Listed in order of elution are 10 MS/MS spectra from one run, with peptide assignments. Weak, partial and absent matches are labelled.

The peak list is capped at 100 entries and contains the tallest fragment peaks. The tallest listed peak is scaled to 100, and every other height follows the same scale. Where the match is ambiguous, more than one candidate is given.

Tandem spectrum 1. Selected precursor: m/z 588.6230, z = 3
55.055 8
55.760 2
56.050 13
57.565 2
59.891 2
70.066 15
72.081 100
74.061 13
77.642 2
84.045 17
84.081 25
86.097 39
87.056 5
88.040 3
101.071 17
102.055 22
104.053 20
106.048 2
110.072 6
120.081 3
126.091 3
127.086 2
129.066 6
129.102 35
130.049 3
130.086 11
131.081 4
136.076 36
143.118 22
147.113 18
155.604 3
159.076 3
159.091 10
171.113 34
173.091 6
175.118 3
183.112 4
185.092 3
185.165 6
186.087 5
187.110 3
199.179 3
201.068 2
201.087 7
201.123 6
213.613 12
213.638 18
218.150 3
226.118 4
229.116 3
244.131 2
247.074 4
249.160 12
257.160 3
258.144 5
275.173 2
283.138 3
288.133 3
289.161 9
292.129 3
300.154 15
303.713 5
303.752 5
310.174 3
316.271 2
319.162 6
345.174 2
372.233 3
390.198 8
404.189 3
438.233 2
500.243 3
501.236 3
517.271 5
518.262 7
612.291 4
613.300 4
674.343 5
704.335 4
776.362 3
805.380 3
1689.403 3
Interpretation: KSAGTTGAEGVTWQAGDK (confidence 0.90)
Modifications: none
Intensity explained: 43%
Order taken from the database: K1-A8, E9-V11, G16-D17
Fragment annotation:
m/z 72.081: immonium V
m/z 74.061: y1++
m/z 84.045: immonium E-H2O
m/z 84.081: immonium K-NH3
m/z 88.040: immonium D
m/z 101.071: immonium Q
m/z 102.055: immonium E
m/z 129.102: y1-H2O
m/z 130.086: y1-NH3
m/z 147.113: y1
m/z 159.091: immonium W
m/z 244.131: y2-H2O
m/z 258.144: int(GVT)
m/z 319.162: y3
m/z 390.198: y4
m/z 500.243: y5-H2O
m/z 501.236: y5-NH3
m/z 518.262: y5
m/z 674.343: b8
m/z 704.335: y6
m/z 805.380: y7

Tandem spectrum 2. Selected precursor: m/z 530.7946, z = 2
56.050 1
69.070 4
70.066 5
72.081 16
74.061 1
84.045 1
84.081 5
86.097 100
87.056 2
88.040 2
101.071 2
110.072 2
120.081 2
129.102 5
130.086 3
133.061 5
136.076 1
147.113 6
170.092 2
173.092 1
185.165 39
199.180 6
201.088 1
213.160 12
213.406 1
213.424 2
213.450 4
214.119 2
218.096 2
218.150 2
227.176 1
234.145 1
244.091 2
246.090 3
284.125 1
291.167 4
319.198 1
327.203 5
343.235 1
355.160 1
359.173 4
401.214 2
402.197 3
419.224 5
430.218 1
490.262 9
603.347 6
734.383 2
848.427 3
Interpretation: IVNMLAQGSK (confidence 0.99)
Modifications: none
Intensity explained: 82%
Order taken from the database: I1-V2
Fragment annotation:
m/z 72.081: immonium V
m/z 84.045: immonium Q-NH3
m/z 84.081: immonium K-NH3
m/z 86.097: immonium L/I
m/z 87.056: immonium N
m/z 101.071: immonium Q
m/z 129.102: y1-H2O
m/z 130.086: y1-NH3
m/z 147.113: y1
m/z 185.165: a2
m/z 213.160: b2
m/z 214.119: int(VN)
m/z 218.096: int(NM-CO)
m/z 234.145: y2
m/z 246.090: int(NM)
m/z 291.167: y3
m/z 327.203: b3
m/z 359.173: int(NML)
m/z 401.214: y4-H2O
m/z 402.197: y4-NH3
m/z 419.224: y4
m/z 490.262: y5
m/z 603.347: y6
m/z 734.383: y7
m/z 848.427: y8

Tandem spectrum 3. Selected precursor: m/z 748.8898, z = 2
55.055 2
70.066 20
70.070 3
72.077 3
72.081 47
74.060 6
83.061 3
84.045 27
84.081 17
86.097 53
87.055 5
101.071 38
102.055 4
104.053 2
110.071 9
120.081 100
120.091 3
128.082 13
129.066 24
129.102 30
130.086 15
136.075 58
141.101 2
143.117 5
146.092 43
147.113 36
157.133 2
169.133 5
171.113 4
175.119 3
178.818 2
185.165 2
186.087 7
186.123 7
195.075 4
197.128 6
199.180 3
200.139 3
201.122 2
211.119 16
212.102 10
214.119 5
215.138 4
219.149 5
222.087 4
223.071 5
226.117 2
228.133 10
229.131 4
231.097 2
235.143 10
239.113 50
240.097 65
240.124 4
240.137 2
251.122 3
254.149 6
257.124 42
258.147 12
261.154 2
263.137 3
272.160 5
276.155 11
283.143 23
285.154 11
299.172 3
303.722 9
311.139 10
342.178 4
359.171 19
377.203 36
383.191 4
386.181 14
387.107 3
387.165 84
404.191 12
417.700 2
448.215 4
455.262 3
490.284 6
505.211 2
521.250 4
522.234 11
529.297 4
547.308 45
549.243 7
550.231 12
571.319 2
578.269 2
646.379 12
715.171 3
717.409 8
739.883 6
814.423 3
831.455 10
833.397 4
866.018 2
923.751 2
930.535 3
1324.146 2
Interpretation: QQFYVNAVGLTEK (confidence 0.99)
Modifications: none
Intensity explained: 78%
Order taken from the database: none
Fragment annotation:
m/z 72.081: immonium V
m/z 74.060: immonium T
m/z 84.045: immonium E-H2O
m/z 84.081: immonium K-NH3
m/z 86.097: immonium L/I
m/z 87.055: immonium N
m/z 101.071: a1
m/z 102.055: immonium E
m/z 120.081: immonium F
m/z 129.102: y1-H2O
m/z 130.086: y1-NH3
m/z 136.075: immonium Y
m/z 143.117: int(AV-CO)
m/z 147.113: y1
m/z 171.113: int(AV)
m/z 186.087: int(NA)
m/z 186.123: int(VN-CO)
m/z 197.128: int(LT-H2O)
m/z 214.119: int(VN)
m/z 215.138: int(LT)
m/z 228.133: int(AVG)
m/z 229.131: a2
m/z 231.097: int(TE)
m/z 235.143: int(YV-CO)
m/z 239.113: b2-H2O
m/z 240.097: b2-NH3
m/z 254.149: int(GLT-H2O)
m/z 257.124: b2
m/z 258.147: y2-H2O
m/z 263.137: int(YV)
m/z 272.160: int(GLT)
m/z 276.155: y2
m/z 283.143: int(FY-CO)
m/z 285.154: int(VNA)
m/z 311.139: int(FY)
m/z 342.178: int(NAVG)
m/z 377.203: y3
m/z 386.181: b3-H2O
m/z 387.165: b3-NH3
m/z 404.191: b3
m/z 490.284: y4
m/z 529.297: y5-H2O
m/z 547.308: y5
m/z 549.243: b4-H2O
m/z 550.231: b4-NH3
m/z 646.379: y6
m/z 717.409: y7
m/z 739.883: prec-H2O++
m/z 814.423: y8-NH3
m/z 831.455: y8
m/z 833.397: b7-H2O
m/z 930.535: y9

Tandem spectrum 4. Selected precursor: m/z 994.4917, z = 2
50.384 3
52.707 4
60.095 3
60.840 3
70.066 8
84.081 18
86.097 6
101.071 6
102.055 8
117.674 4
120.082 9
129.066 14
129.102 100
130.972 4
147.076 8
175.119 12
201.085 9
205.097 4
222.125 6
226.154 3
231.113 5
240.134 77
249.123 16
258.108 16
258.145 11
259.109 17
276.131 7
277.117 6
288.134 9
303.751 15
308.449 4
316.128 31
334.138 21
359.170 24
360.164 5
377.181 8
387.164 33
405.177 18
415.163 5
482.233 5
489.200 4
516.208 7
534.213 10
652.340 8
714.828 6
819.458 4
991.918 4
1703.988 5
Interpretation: EFGAEKPSFETIVASGYR (confidence 0.90)
Modifications: none
Intensity explained: 57%
Order taken from the database: E1-F2, K6-I12, V13-A14, S15-Y17
Fragment annotation:
m/z 70.066: immonium P
m/z 84.081: immonium K-NH3
m/z 86.097: immonium L/I
m/z 102.055: a1
m/z 120.082: immonium F
m/z 175.119: y1
m/z 240.134: int(VAS-H2O)
m/z 249.123: a2
m/z 258.108: int(GAE)
m/z 258.145: int(VAS)
m/z 259.109: b2-H2O
m/z 276.131: int(FGA)
m/z 277.117: b2
m/z 316.128: b3-H2O
m/z 334.138: b3
m/z 377.181: a4
m/z 387.164: b4-H2O
m/z 405.177: b4
m/z 482.233: y4
m/z 516.208: b5-H2O
m/z 534.213: b5
m/z 652.340: y6

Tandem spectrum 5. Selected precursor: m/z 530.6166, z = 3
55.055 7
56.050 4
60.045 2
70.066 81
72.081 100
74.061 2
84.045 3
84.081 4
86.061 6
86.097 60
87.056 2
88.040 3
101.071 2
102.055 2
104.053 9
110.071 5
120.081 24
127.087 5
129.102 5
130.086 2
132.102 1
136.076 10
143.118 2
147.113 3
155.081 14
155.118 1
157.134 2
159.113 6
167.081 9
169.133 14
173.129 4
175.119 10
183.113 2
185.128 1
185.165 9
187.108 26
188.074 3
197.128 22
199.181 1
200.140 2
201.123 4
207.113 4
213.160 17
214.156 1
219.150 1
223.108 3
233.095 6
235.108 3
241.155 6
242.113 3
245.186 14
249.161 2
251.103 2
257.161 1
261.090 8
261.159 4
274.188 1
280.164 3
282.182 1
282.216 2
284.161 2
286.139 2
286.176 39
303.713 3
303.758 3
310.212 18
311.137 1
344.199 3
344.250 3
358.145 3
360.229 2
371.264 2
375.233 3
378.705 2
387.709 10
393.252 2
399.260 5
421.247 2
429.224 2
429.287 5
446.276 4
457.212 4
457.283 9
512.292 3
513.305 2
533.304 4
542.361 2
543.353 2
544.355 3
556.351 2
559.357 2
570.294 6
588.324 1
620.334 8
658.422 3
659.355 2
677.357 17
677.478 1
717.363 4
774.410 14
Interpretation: MEPVIFVPGSSATVR (confidence 0.99)
Modifications: none
Intensity explained: 68%
Order taken from the database: M1-E2
Fragment annotation:
m/z 60.045: immonium S
m/z 70.066: immonium P
m/z 72.081: immonium V
m/z 74.061: immonium T
m/z 84.045: immonium E-H2O
m/z 86.097: immonium L/I
m/z 102.055: immonium E
m/z 104.053: immonium M
m/z 120.081: immonium F
m/z 127.087: int(PG-CO)
m/z 155.081: int(PG)
m/z 169.133: int(PV-CO)
m/z 173.129: int(TV-CO)
m/z 175.119: y1
m/z 183.113: int(TV-H2O)
m/z 185.165: int(VI-CO)
m/z 197.128: int(PV)
m/z 201.123: int(TV)
m/z 213.160: int(VI)
m/z 233.095: a2
m/z 242.113: int(PGS)
m/z 257.161: y2-NH3
m/z 261.090: b2
m/z 261.159: int(IF)
m/z 274.188: y2
m/z 310.212: int(PVI)
m/z 344.199: int(FVP)
m/z 358.145: b3
m/z 360.229: int(VIF)
m/z 375.233: y3
m/z 378.705: y8-H2O++
m/z 387.709: y8++
m/z 446.276: y4
m/z 457.212: b4
m/z 457.283: int(PVIF)
m/z 533.304: y5
m/z 556.351: int(PVIFV)
m/z 570.294: b5
m/z 620.334: y6
m/z 677.357: y7
m/z 717.363: b6
m/z 774.410: y8

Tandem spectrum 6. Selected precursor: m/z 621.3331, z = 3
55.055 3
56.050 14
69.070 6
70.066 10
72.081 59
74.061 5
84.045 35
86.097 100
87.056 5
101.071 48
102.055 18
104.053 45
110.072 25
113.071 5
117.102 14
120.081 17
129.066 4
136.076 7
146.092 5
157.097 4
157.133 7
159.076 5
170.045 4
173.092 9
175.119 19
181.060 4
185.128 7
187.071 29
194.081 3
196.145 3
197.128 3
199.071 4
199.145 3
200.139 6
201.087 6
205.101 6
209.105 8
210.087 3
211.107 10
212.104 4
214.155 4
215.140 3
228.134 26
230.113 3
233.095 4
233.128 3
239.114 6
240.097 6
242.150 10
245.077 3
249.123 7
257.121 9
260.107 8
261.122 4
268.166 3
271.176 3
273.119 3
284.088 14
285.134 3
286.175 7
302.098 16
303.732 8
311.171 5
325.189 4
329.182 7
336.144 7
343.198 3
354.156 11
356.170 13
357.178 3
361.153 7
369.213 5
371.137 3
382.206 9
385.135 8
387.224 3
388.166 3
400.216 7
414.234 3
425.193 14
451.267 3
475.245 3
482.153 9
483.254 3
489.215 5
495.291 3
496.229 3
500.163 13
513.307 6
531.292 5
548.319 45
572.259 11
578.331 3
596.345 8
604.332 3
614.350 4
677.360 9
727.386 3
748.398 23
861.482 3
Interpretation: VQTAITMQQIAEPYIR (confidence 0.99)
Modifications: none
Intensity explained: 64%
Order taken from the database: V1-Q2, M7-Q9, Y14-I15
Fragment annotation:
m/z 70.066: immonium P
m/z 72.081: immonium V
m/z 74.061: immonium T
m/z 84.045: immonium E-H2O
m/z 86.097: immonium L/I
m/z 101.071: immonium Q
m/z 102.055: immonium E
m/z 104.053: immonium M
m/z 136.076: immonium Y
m/z 157.133: int(AI-CO)
m/z 173.092: int(TA)
m/z 175.119: y1
m/z 185.128: int(AI)
m/z 197.128: int(IT-H2O)
m/z 200.139: a2
m/z 201.087: int(AE)
m/z 205.101: int(TM-CO)
m/z 211.107: b2-NH3
m/z 212.104: int(QT-H2O)
m/z 214.155: int(QI-CO)
m/z 215.140: int(IT)
m/z 228.134: b2
m/z 230.113: int(QT)
m/z 233.095: int(TM)
m/z 233.128: int(PY-CO)
m/z 242.150: int(QI)
m/z 260.107: int(MQ)
m/z 261.122: int(PY)
m/z 268.166: int(TAI-H2O)
m/z 271.176: y2-NH3
m/z 286.175: int(TAI)
m/z 311.171: b3-H2O
m/z 329.182: b3
m/z 361.153: int(TMQ)
m/z 382.206: b4-H2O
m/z 387.224: int(TAIT)
m/z 388.166: int(MQQ)
m/z 400.216: b4
m/z 414.234: int(QTAI)
m/z 451.267: y3
m/z 489.215: int(TMQQ)
m/z 495.291: b5-H2O
m/z 513.307: b5
m/z 531.292: y4-NH3
m/z 548.319: y4
m/z 596.345: b6-H2O
m/z 614.350: b6
m/z 677.360: y5
m/z 727.386: b7-H2O
m/z 748.398: y6
m/z 861.482: y7

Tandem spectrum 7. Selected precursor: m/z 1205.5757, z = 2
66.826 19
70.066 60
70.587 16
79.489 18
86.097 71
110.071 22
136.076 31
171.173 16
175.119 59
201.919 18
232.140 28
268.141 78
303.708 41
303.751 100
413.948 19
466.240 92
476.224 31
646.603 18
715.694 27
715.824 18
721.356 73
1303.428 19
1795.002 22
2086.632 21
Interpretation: (-17.03)-QRPQLDYPADLYLEGSDQYR (confidence 0.60)
Fragment annotation:
m/z 70.066: immonium P
m/z 86.097: immonium L/I
m/z 136.076: immonium Y
m/z 175.119: y1
m/z 268.141: b2
m/z 466.240: y3
m/z 476.224: b4-NH3
m/z 721.356: b6

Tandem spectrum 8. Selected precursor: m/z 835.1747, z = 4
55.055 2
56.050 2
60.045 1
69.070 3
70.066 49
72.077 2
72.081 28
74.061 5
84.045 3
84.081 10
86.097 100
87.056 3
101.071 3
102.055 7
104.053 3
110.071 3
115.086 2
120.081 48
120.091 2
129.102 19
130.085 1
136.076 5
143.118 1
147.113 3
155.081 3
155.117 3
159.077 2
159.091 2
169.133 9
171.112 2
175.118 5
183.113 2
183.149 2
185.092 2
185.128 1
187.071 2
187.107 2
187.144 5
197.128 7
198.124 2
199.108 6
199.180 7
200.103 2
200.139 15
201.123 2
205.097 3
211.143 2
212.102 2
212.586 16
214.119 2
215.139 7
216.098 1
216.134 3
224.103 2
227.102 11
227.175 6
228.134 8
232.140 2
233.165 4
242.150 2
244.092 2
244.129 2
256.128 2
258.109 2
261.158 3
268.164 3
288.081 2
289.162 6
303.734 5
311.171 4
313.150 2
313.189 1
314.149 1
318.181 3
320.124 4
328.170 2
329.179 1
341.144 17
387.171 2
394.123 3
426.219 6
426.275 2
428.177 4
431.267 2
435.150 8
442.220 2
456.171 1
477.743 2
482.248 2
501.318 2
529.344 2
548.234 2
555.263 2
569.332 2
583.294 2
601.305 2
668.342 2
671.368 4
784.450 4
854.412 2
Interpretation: KSPIGSTILFGDDPENPVMTATIVGELEHGGR (confidence 0.90)
Modifications: none
Intensity explained: 76%
Order taken from the database: K1-S2, S6-T7, L9-V24, G25-E26
Fragment annotation:
m/z 60.045: immonium S
m/z 70.066: immonium P
m/z 72.081: immonium V
m/z 74.061: immonium T
m/z 84.045: immonium E-H2O
m/z 84.081: immonium K-NH3
m/z 86.097: immonium L/I
m/z 87.056: immonium N
m/z 102.055: immonium E
m/z 104.053: immonium M
m/z 110.071: immonium H
m/z 120.081: immonium F
m/z 143.118: int(IG-CO)
m/z 159.077: int(GE-CO)
m/z 169.133: int(PV-CO)
m/z 171.112: int(IG)
m/z 175.118: y1
m/z 183.149: int(PI-CO)
m/z 185.092: int(SP)
m/z 187.071: int(GE)
m/z 187.144: int(TI-CO)
m/z 197.128: int(PV)
m/z 198.124: b2-H2O
m/z 199.108: b2-NH3
m/z 199.180: int(IL-CO)
m/z 205.097: y4-NH3++
m/z 211.143: int(PI)
m/z 212.102: int(NP)
m/z 215.139: int(TI)
m/z 216.098: int(EN-CO)
m/z 216.134: b2
m/z 227.102: int(PE)
m/z 227.175: int(IL)
m/z 232.140: y2
m/z 233.165: int(LF-CO)
m/z 242.150: b5++
m/z 244.092: int(EN)
m/z 261.158: int(LF)
m/z 268.164: int(PIG)
m/z 288.081: int(GDD)
m/z 289.162: y3
m/z 311.171: int(NPV)
m/z 313.189: b3
m/z 318.181: int(LFG)
m/z 320.124: int(FGD)
m/z 328.170: int(PVM)
m/z 341.144: int(PEN)
m/z 426.219: y4
m/z 426.275: b4
m/z 431.267: int(ILFG)
m/z 435.150: int(FGDD)
m/z 456.171: int(DPEN)
m/z 555.263: y5
m/z 569.332: int(PIGSTI)
m/z 601.305: int(PVMTAT)
m/z 668.342: y6
m/z 671.368: b7
m/z 784.450: b8
m/z 854.412: y8

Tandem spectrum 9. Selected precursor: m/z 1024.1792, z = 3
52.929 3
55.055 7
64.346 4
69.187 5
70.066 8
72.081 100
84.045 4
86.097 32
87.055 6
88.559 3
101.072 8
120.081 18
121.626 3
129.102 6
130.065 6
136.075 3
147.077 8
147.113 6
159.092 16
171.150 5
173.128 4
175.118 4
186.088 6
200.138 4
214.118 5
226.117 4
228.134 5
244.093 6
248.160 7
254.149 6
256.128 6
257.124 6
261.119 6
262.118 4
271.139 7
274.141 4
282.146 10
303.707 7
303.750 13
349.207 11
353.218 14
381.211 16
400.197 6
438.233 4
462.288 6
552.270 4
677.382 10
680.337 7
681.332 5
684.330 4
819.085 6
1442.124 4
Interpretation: (-17.03)-QAVVGNQAEVNWVNAAFNDGNVISQLTTK (confidence 0.90)
Modifications: cyclisation to pyroglutamate on the N-terminus
Intensity explained: 71%
Order taken from the database: Q1-V3, A8-I23, S24-Q25
Fragment annotation:
m/z 72.081: immonium V
m/z 84.045: a1
m/z 86.097: immonium L/I
m/z 87.055: immonium N
m/z 101.072: immonium Q
m/z 120.081: immonium F
m/z 129.102: y1-H2O
m/z 147.113: y1
m/z 159.092: immonium W
m/z 186.088: int(NA)
m/z 214.118: int(VN)
m/z 248.160: y2
m/z 254.149: a3
m/z 257.124: int(NAA)
m/z 262.118: int(FN)
m/z 271.139: int(VGN)
m/z 282.146: b3
m/z 349.207: y3
m/z 353.218: a4
m/z 381.211: b4
m/z 400.197: int(VNW)
m/z 438.233: b5
m/z 462.288: y4
m/z 552.270: b6
m/z 677.382: y6
m/z 680.337: b7

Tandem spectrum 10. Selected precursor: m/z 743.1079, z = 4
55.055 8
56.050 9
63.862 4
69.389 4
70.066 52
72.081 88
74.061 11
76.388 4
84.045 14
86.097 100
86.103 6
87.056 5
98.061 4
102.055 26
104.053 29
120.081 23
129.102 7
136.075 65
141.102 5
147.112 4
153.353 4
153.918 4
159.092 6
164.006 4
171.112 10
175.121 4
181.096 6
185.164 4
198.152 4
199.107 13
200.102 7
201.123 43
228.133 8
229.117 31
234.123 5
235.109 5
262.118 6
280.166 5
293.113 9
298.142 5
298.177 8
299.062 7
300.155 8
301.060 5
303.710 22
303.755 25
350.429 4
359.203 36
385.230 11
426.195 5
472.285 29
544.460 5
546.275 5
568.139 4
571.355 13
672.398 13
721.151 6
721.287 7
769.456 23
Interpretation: DLAQDTVEMVLNFDDTTYEPTVLPSR (confidence 0.90)
Modifications: none
Intensity explained: 79%
Order taken from the database: D1-L2, Q4-E19, P24-S25
Fragment annotation:
m/z 70.066: immonium P
m/z 72.081: immonium V
m/z 74.061: immonium T
m/z 84.045: immonium E-H2O
m/z 86.097: immonium L/I
m/z 87.056: immonium N
m/z 102.055: immonium E
m/z 104.053: immonium M
m/z 120.081: immonium F
m/z 136.075: immonium Y
m/z 171.112: int(PT-CO)
m/z 175.121: y1
m/z 181.096: int(PT-H2O)
m/z 199.107: int(PT)
m/z 200.102: int(AQ)
m/z 201.123: a2
m/z 228.133: y4-NH3++
m/z 229.117: b2
m/z 234.123: int(NF-CO)
m/z 262.118: int(NF)
m/z 280.166: int(PTV-H2O)
m/z 293.113: int(YE)
m/z 298.177: int(PTV)
m/z 300.155: b3
m/z 359.203: y3
m/z 385.230: y7++
m/z 472.285: y4
m/z 571.355: y5
m/z 672.398: y6
m/z 769.456: y7

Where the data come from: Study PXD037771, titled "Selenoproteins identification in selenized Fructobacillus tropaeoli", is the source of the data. Source species: Fructobacillus tropaeoli. Recorded for this sample: strain: CRL 2034; material: cell-free extract; medium: MRSf; time: 24 h growth; extract: size-exclusion chromatography selenium peak fraction, trypsin digest. Proteolysis was carried out with trypsin. MS/MS on Q Exactive HF, fragmentation by HCD.